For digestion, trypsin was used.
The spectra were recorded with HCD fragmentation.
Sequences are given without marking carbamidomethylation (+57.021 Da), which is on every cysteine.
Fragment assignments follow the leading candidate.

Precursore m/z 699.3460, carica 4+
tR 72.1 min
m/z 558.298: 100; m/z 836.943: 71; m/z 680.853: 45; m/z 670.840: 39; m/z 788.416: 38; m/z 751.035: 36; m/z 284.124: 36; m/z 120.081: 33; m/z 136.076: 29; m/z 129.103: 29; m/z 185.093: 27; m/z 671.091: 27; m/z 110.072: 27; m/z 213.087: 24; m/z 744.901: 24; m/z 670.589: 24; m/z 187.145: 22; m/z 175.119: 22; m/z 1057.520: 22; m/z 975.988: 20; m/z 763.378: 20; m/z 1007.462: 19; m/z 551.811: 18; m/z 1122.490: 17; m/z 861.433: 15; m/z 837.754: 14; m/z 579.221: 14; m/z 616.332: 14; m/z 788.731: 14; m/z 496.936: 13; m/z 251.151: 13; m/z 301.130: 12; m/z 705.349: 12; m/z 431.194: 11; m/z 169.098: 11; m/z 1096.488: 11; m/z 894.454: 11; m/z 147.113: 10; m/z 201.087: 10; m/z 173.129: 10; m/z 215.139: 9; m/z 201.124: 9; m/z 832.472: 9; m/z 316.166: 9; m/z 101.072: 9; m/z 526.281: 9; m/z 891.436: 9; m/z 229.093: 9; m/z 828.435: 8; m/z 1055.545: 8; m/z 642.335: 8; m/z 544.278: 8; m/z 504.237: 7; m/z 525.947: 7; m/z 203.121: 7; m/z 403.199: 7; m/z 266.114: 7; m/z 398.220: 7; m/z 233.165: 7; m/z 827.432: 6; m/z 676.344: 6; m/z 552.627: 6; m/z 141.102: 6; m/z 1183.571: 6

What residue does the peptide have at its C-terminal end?
Arginine, written R.

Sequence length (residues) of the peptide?
Residue count: 24.

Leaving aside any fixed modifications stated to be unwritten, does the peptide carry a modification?
No modification to report.

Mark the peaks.
175.119 is y1, 832.472 is y8, 551.811 is y10++, 616.332 is y11++, 680.853 is y12++, 744.901 is y13++, 496.936 is y13+++, 788.416 is y14++, 525.947 is y14+++, 836.943 is y15++, 558.298 is y15+++, 894.454 is y16++, 975.988 is y17++, 1057.520 is y18++, 705.349 is y18+++, 751.035 is y19+++, 788.731 is y20+++, 837.754 is y21+++, 861.433 is y22+++, 670.589 is y23++++, 213.087 is b2, 284.124 is b3, 431.194 is b4, 544.278 is b5, 1007.462 is b8, 504.237 is b8++, 1122.490 is b9, 828.435 is y15-NH3++, 266.114 is b3-H2O, 185.093 is a2, 403.199 is a4, 141.102 is internal-PA-CO, 169.098 is internal-PA, 173.129 is internal-SL-CO, 201.124 is internal-SL, 251.151 is internal-LH, 301.130 is internal-HY, 316.166 is internal-PAF, 398.220 is internal-FLH, 579.221 is internal-HYYD, 110.072 is imm(H), 120.081 is imm(F), 136.076 is imm(Y), 526.281 is y14+++ M+1, 670.840 is y23++++ M+1, 671.091 is y23++++ M+2

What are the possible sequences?
1. DPAFLHYYDPSKEENRPVGGFSLR (confidence 99%)